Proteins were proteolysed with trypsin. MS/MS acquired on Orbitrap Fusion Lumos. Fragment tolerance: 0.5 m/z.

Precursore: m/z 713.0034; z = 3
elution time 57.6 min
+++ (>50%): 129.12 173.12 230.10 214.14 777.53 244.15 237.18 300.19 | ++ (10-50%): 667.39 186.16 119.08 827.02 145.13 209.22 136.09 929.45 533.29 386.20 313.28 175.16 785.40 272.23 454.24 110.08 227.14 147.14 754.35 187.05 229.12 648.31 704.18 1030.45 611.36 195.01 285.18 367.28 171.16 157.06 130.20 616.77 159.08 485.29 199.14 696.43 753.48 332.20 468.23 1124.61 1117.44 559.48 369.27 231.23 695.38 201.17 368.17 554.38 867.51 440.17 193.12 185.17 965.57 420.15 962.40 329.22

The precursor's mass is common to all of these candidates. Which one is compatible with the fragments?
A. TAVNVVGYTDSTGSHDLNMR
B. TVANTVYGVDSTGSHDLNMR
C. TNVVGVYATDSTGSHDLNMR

The answer is A, TAVNVVGYTDSTGSHDLNMR. b and y ion matches: 17 for A, 13 for B and 11 for C.

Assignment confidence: 99%
Explained peaks: 110.08 is imm H, 136.09 is imm Y, 145.13 is a2, 173.12 is b2, 175.16 is y1, 244.15 is a3, 272.23 is b3, 369.27 is b4-NH3, 386.20 is b4, 420.15 is y3, 468.23 is b5-NH3, 485.29 is b5, 533.29 is y4, 554.38 is b11²⁺, 559.48 is y10²⁺, 616.77 is y11²⁺, 648.31 is y5, 667.39 is y12²⁺, 777.53 is y14²⁺, 785.40 is y6, 827.02 is y15²⁺, 867.51 is y16-H2O²⁺, 929.45 is y8, 1030.45 is y9, 1117.44 is y10